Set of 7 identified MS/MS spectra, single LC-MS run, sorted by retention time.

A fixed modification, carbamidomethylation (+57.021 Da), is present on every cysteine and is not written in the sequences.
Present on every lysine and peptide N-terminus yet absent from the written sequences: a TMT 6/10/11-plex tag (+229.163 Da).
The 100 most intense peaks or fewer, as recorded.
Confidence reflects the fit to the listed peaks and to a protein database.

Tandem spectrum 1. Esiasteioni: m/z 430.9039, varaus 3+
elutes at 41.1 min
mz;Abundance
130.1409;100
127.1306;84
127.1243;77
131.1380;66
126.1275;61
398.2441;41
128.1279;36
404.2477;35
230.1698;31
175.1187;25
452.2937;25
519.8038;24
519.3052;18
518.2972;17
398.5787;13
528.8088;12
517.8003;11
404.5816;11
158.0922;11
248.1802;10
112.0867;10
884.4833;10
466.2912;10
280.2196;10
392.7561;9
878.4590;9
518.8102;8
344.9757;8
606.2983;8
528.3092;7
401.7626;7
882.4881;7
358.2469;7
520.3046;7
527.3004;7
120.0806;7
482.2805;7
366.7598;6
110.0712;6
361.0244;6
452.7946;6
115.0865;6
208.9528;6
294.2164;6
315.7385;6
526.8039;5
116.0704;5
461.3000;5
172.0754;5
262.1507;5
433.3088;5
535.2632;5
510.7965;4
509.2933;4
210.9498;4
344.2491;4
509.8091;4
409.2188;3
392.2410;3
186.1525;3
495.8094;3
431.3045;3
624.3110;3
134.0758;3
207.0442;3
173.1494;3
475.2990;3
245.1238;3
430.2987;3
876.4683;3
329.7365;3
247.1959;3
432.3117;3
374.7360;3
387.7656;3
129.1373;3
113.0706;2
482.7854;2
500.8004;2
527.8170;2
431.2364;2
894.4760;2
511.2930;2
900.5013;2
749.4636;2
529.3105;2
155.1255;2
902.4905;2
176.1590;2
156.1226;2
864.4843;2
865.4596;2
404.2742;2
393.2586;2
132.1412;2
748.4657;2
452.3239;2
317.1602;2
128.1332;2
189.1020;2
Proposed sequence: KAGS[+79.9663]FSR
Reliability: high, 99%
Next best: n/a
Modifications: phosphorylation on S4
Intensity explained: 61%
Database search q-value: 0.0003
Taxon: Homo sapiens
What each peak is: 175.1187 (y1 +R); 262.1507 (y2 +S); 409.2188 (y3 +F); 294.2164 (b1^2 +K); 329.7365 (b2^2 +A); 358.2469 (b3^2 +G); 882.4881 (b4 +S[+79.9663]); 158.0922 (y1-NH3); 245.1238 (y2-NH3); 535.2632 (y5-H3PO4); 606.2983 (y6-H3PO4); 865.4596 (b4-NH3); 392.7561 (b4-H3PO4^2); 466.2912 (b5-H3PO4^2); 509.8091 (b6-H3PO4^2); 398.2441 (prec-H3PO4^3); 112.0867 (immonium R-NH3); 120.0806 (immonium F); 230.1698 (intact tag); 126.1275 (reporter ion); 127.1243 (reporter ion); 127.1306 (reporter ion); 128.1279 (reporter ion); 128.1332 (reporter ion); 129.1373 (reporter ion); 130.1409 (reporter ion); 131.1380 (reporter ion); 132.1412 (reporter ion 13C); 393.2586 (b4-H3PO4^2 13C); 398.5787 (prec-H3PO4^3 13C)

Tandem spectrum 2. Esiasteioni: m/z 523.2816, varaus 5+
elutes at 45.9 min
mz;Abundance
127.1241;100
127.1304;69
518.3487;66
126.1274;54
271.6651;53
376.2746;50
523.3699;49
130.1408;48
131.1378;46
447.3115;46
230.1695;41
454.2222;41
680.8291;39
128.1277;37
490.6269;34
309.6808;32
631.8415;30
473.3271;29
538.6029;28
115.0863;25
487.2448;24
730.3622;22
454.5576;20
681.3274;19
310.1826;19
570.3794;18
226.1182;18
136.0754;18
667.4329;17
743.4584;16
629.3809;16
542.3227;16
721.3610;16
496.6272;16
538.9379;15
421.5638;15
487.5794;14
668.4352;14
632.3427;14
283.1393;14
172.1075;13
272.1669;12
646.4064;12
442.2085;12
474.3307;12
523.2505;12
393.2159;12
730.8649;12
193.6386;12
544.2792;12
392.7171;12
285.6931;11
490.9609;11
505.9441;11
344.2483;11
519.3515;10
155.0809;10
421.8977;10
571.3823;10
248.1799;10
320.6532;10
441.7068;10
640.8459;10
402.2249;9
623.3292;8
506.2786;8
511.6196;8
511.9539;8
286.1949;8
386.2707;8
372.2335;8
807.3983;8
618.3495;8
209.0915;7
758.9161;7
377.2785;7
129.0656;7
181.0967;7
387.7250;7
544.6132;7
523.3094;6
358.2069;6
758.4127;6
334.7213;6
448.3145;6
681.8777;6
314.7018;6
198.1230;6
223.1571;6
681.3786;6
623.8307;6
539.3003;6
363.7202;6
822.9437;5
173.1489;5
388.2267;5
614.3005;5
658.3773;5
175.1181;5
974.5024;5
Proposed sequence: RSS[+79.9663]PSARPPDVPGQQPQAAK
Reliability: fairly high, 85%
Next best: RS[+79.9663]SPSARPPDVPGQQPQAAK [very low, 15%]
These differ only in where the modification sits.
Modifications: phosphorylation on S3
Intensity explained: 65%
Taxon: Homo sapiens
What each peak is (top candidate): 376.2746 (y1 +K); 447.3115 (y2 +A); 518.3487 (y3 +A); 646.4064 (y4 +Q); 743.4584 (y5 +P); 372.2335 (y5^2); 386.2707 (b1 +R); 193.6386 (b1^2); 320.6532 (b3^2 +SS[+79.9663]); 680.8291 (b10^2); 454.2222 (b10^3); 730.3622 (b11^2 +V); 487.2448 (b11^3); 807.3983 (b13^2 +PG); 538.6029 (b13^3); 629.3809 (y4-NH3); 363.7202 (y5-NH3^2); 618.3495 (y10-NH3^2); 542.3227 (b3-H3PO4); 271.6651 (b3-H3PO4^2); 631.8415 (b10-H3PO4^2); 681.3786 (b11-H3PO4^2); 721.3610 (b11-H2O^2); 758.4127 (b13-H3PO4^2); 155.0809 (int PG); 198.1230 (int QP-CO); 226.1182 (int QP); 283.1393 (int PGQ); 230.1695 (intact tag); 126.1274 (reporter ion); 127.1241 (reporter ion); 127.1304 (reporter ion); 128.1277 (reporter ion); 130.1408 (reporter ion); 131.1378 (reporter ion); 272.1669 (b3-H3PO4^2 13C); 377.2785 (y1 13C); 448.3145 (y2 13C); 454.5576 (b10^3 13C); 487.5794 (b11^3 13C); 519.3515 (y3 13C); 538.9379 (b13^3 13C); 632.3427 (b10-H3PO4^2 13C); 681.3274 (b10^2 13C); 681.8777 (b11-H3PO4^2 13C); 730.8649 (b11^2 13C); 758.9161 (b13-H3PO4^2 13C)

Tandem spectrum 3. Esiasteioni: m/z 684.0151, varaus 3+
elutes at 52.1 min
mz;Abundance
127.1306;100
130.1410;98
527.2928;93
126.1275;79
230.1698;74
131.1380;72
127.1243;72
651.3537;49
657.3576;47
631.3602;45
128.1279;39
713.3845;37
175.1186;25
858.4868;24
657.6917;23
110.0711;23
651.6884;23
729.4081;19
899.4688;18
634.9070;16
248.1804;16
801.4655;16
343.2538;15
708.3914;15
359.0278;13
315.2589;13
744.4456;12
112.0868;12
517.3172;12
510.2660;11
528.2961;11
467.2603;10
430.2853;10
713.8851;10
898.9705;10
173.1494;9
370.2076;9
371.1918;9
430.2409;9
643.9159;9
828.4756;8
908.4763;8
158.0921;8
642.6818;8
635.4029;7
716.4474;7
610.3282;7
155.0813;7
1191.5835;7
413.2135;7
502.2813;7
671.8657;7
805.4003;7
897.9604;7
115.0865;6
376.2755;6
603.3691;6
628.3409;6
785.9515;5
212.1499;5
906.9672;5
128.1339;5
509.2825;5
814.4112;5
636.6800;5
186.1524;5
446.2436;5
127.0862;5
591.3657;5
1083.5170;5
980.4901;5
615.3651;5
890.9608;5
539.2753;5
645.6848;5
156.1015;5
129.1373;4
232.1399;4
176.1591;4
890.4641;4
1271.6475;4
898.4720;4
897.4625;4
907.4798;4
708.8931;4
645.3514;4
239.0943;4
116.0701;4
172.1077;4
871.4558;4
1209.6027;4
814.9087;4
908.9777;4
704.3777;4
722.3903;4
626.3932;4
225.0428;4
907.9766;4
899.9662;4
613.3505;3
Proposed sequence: LSSNLGGPGSSRT[+79.9663]PPTGR
Reliability: fairly high, 90%
Next best: n/a
Modifications: phosphorylation on T13
Intensity explained: 69%
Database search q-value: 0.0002
Taxon: Homo sapiens
What each peak is: 175.1186 (y1 +R); 232.1399 (y2 +G); 430.2409 (y4 +PT); 527.2928 (y5 +P); 343.2538 (b1 +L); 430.2853 (b2 +S); 517.3172 (b3 +S); 631.3602 (b4 +N); 744.4456 (b5 +L); 801.4655 (b6 +G); 858.4868 (b7 +G); 671.8657 (b12^2); 158.0921 (y1-NH3); 413.2135 (y4-NH3); 509.2825 (y5-H2O); 510.2660 (y5-NH3); 610.3282 (y6-H3PO4); 805.4003 (y17-H3PO4^2); 613.3505 (b4-H2O); 713.3845 (b13-H3PO4^2); 315.2589 (a1); 603.3691 (a4); 716.4474 (a5); 651.3537 (prec-H3PO4^3); 127.0862 (int GP-CO); 155.0813 (int GP); 112.0868 (immonium R-NH3); 230.1698 (intact tag); 126.1275 (reporter ion); 127.1243 (reporter ion); 127.1306 (reporter ion); 128.1279 (reporter ion); 128.1339 (reporter ion); 129.1373 (reporter ion); 130.1410 (reporter ion); 131.1380 (reporter ion); 528.2961 (y5 13C); 651.6884 (prec-H3PO4^3 13C); 713.8851 (b13-H3PO4^2 13C)

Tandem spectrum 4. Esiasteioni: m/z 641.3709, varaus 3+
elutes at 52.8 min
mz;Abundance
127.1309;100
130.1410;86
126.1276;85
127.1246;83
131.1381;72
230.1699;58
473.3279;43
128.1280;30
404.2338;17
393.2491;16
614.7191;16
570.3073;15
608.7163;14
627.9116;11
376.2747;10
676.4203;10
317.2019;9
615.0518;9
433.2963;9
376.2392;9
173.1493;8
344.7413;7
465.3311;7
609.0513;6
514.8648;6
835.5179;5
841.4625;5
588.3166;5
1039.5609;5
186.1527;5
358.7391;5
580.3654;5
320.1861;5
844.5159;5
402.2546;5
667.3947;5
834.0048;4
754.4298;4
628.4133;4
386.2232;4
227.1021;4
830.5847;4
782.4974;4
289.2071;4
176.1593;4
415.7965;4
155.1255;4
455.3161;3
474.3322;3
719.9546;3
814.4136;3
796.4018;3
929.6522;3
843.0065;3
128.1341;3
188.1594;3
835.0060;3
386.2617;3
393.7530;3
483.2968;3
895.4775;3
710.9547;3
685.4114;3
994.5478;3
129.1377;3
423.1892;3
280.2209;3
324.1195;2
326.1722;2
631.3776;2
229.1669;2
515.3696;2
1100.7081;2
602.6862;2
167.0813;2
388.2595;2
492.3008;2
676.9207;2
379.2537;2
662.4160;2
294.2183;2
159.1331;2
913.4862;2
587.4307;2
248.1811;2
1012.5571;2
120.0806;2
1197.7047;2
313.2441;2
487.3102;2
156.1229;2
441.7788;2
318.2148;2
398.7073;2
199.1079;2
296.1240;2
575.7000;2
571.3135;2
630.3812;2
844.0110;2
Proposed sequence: SSPS[+79.9663]PEVVKPK
Reliability: high, 98%
Next best: n/a
Modifications: phosphorylation on S4
Intensity explained: 75%
Taxon: Homo sapiens
What each peak is: 376.2747 (y1 +K); 473.3279 (y2 +P); 830.5847 (y3 +K); 415.7965 (y3^2); 929.6522 (y4 +V); 465.3311 (y4^2); 514.8648 (y5^2 +V); 627.9116 (y7^2 +PE); 317.2019 (b1 +S); 404.2338 (b2 +S); 455.3161 (y2-H2O); 710.9547 (y9-H3PO4^2); 386.2232 (b2-H2O); 570.3073 (b4-H3PO4); 796.4018 (b6-H3PO4); 895.4775 (b7-H3PO4); 994.5478 (b8-H3PO4); 289.2071 (a1); 376.2392 (a2); 608.7163 (prec-H3PO4^3); 326.1722 (int PEV); 782.4974 (int PEVVK); 230.1699 (intact tag); 126.1276 (reporter ion); 127.1246 (reporter ion); 127.1309 (reporter ion); 128.1280 (reporter ion); 128.1341 (reporter ion); 129.1377 (reporter ion); 130.1410 (reporter ion); 131.1381 (reporter ion); 474.3322 (y2 13C); 515.3696 (y5^2 13C); 571.3135 (b4-H3PO4 13C); 609.0513 (prec-H3PO4^3 13C); 628.4133 (y7^2 13C)

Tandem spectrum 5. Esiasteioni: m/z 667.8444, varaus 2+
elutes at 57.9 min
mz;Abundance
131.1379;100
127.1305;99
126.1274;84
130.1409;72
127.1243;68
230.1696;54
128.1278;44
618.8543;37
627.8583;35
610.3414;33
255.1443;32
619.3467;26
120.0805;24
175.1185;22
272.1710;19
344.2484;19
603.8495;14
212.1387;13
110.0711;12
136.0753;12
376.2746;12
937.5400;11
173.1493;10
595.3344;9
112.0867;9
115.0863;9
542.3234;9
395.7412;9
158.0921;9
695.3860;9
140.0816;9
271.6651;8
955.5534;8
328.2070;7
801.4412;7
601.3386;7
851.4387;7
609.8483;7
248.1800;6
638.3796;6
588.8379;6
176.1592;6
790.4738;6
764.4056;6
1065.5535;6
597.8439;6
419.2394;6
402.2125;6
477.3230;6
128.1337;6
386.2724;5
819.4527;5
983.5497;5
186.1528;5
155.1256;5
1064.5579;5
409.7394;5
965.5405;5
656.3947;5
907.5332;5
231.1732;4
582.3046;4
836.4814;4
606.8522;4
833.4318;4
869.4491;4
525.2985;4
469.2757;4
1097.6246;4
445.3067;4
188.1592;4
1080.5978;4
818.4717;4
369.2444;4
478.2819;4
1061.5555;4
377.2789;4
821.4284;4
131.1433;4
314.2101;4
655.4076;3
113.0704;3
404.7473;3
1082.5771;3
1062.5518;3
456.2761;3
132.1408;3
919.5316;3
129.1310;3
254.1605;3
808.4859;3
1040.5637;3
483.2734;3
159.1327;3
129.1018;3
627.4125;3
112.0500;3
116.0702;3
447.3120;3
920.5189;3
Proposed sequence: RSS[+79.9663]LYFPR
Reliability: high, 98%
Next best: n/a
Modifications: phosphorylation on S3
Intensity explained: 64%
Taxon: Homo sapiens
What each peak is: 175.1185 (y1 +R); 272.1710 (y2 +P); 419.2394 (y3 +F); 582.3046 (y4 +Y); 695.3860 (y5 +L); 386.2724 (b1 +R); 158.0921 (y1-NH3); 254.1605 (y2-H2O); 255.1443 (y2-NH3); 402.2125 (y3-NH3); 764.4056 (y6-H3PO4); 851.4387 (y7-H3PO4); 456.2761 (b2-NH3); 542.3234 (b3-H3PO4); 655.4076 (b4-H3PO4); 328.2070 (b4-H3PO4^2); 818.4717 (b5-H3PO4); 409.7394 (b5-H3PO4^2); 965.5405 (b6-H3PO4); 483.2734 (b6-H3PO4^2); 445.3067 (a2); 618.8543 (prec-H3PO4^2); 112.0867 (immonium R-NH3); 120.0805 (immonium F); 136.0753 (immonium Y); 230.1696 (intact tag); 126.1274 (reporter ion); 127.1243 (reporter ion); 127.1305 (reporter ion); 128.1278 (reporter ion); 128.1337 (reporter ion); 129.1310 (reporter ion); 130.1409 (reporter ion); 131.1379 (reporter ion); 131.1433 (reporter ion); 132.1408 (reporter ion 13C); 231.1732 (intact tag 13C)

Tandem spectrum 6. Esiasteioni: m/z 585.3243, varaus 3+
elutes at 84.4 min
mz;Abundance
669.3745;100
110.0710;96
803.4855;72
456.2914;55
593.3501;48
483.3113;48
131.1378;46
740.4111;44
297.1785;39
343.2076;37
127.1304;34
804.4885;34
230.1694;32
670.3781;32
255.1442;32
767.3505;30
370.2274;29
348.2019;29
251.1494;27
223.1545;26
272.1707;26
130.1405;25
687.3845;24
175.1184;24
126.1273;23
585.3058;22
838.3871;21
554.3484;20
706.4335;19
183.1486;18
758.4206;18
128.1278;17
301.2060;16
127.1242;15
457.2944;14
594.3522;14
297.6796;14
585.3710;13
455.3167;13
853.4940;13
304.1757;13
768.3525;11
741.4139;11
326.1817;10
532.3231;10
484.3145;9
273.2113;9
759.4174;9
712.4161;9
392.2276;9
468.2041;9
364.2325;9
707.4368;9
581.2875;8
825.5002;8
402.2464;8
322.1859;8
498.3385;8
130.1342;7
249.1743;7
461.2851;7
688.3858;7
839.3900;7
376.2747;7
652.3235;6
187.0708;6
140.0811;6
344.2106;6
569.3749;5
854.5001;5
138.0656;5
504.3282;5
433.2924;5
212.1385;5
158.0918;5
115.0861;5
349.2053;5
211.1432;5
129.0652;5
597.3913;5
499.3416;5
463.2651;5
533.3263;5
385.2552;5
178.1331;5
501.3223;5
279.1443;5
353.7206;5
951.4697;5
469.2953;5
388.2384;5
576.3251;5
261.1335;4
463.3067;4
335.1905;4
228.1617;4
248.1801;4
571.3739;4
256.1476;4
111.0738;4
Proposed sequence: AS[+79.9663]LADALPLHIAPR
Reliability: high, 99%
Next best: n/a
Modifications: phosphorylation on S2
Intensity explained: 83%
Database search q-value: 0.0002
Taxon: Homo sapiens
What each peak is: 175.1184 (y1 +R); 272.1707 (y2 +P); 343.2076 (y3 +A); 456.2914 (y4 +I); 593.3501 (y5 +H); 297.1785 (y5^2); 706.4335 (y6 +L); 353.7206 (y6^2); 803.4855 (y7 +P); 402.2464 (y7^2); 301.2060 (b1 +A); 468.2041 (b2 +S[+79.9663]); 581.2875 (b3 +L); 652.3235 (b4 +A); 767.3505 (b5 +D); 838.3871 (b6 +A); 951.4697 (b7 +L); 158.0918 (y1-NH3); 255.1442 (y2-NH3); 326.1817 (y3-NH3); 576.3251 (y5-NH3); 370.2274 (b2-H3PO4); 483.3113 (b3-H3PO4); 554.3484 (b4-H3PO4); 669.3745 (b5-H3PO4); 740.4111 (b6-H3PO4); 853.4940 (b7-H3PO4); 273.2113 (a1); 183.1486 (int LP-CO); 187.0708 (int AD); 211.1432 (int LP); 223.1545 (int LH-CO); 251.1494 (int LH); 322.1859 (int HIA); 348.2019 (int PLH); 364.2325 (int LHI); 461.2851 (int LPLH); 532.3231 (int PLHIA); 110.0710 (immonium H); 230.1694 (intact tag); 126.1273 (reporter ion); 127.1242 (reporter ion); 127.1304 (reporter ion); 128.1278 (reporter ion); 130.1342 (reporter ion); 130.1405 (reporter ion); 131.1378 (reporter ion); 111.0738 (immonium H 13C); 256.1476 (y2-NH3 13C); 297.6796 (y5^2 13C); 344.2106 (y3 13C); 349.2053 (int PLH 13C); 457.2944 (y4 13C); 484.3145 (b3-H3PO4 13C); 533.3263 (int PLHIA 13C); 594.3522 (y5 13C); 670.3781 (b5-H3PO4 13C); 707.4368 (y6 13C); 741.4139 (b6-H3PO4 13C); 768.3525 (b5 13C); 804.4885 (y7 13C); 839.3900 (b6 13C); 854.5001 (b7-H3PO4 13C)

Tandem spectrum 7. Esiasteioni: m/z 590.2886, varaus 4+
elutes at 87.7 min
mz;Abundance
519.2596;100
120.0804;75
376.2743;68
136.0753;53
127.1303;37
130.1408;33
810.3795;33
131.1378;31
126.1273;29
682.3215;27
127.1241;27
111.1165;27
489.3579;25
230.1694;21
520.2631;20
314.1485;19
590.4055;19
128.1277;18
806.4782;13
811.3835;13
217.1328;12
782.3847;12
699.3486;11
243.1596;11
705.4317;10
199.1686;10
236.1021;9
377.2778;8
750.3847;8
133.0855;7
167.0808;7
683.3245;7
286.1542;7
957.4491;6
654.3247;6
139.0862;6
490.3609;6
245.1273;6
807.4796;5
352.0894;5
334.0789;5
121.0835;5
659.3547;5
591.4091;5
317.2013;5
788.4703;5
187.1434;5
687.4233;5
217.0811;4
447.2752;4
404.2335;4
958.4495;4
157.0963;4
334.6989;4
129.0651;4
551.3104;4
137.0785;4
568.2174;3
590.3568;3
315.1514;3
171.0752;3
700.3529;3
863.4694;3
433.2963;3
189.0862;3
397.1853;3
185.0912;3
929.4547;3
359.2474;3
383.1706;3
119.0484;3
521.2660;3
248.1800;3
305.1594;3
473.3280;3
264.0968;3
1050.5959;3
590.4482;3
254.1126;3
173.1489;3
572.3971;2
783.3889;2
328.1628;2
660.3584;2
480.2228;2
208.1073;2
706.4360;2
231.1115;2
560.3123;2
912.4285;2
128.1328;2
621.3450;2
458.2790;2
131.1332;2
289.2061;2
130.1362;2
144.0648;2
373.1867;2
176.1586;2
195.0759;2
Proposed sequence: SSDYQFPSS[+79.9663]PFTDTLK
Reliability: fairly high, 95%
Next best: n/a
Modifications: phosphorylation on S9
Intensity explained: 77%
Taxon: Homo sapiens
What each peak is: 376.2743 (y1 +K); 489.3579 (y2 +L); 705.4317 (y4 +DT); 806.4782 (y5 +T); 1050.5959 (y7 +PF); 317.2013 (b1 +S); 404.2335 (b2 +S); 519.2596 (b3 +D); 682.3215 (b4 +Y); 810.3795 (b5 +Q); 957.4491 (b6 +F); 359.2474 (y1-NH3); 572.3971 (y3-H2O); 687.4233 (y4-H2O); 788.4703 (y5-H2O); 560.3123 (y8-H3PO4^2); 289.2061 (a1); 654.3247 (a4); 782.3847 (a5); 929.4547 (a6); 157.0963 (int PS-CO); 167.0808 (int PS-H2O); 185.0912 (int PS); 189.0862 (int TD-CO); 217.0811 (int TD); 217.1328 (int FP-CO); 245.1273 (int FP); 334.0789 (int PSS[+79.9663]-H2O); 352.0894 (int PSS[+79.9663]); 373.1867 (int QFP); 120.0804 (immonium F); 136.0753 (immonium Y); 230.1694 (intact tag); 126.1273 (reporter ion); 127.1241 (reporter ion); 127.1303 (reporter ion); 128.1277 (reporter ion); 128.1328 (reporter ion); 130.1362 (reporter ion); 130.1408 (reporter ion); 131.1332 (reporter ion); 131.1378 (reporter ion); 121.0835 (immonium F 13C); 137.0785 (immonium Y 13C); 377.2778 (y1 13C); 490.3609 (y2 13C); 520.2631 (b3 13C); 521.2660 (b3 13C2); 683.3245 (b4 13C); 706.4360 (y4 13C); 783.3889 (a5 13C); 807.4796 (y5 13C); 811.3835 (b5 13C); 958.4495 (b6 13C)

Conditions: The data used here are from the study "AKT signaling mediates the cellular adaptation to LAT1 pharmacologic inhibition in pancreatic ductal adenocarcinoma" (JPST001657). The biological source of the sample is Homo sapiens. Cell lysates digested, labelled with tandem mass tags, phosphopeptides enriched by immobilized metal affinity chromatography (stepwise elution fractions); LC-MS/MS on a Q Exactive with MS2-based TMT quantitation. Proteins were proteolysed with trypsin. The data come from Q Exactive.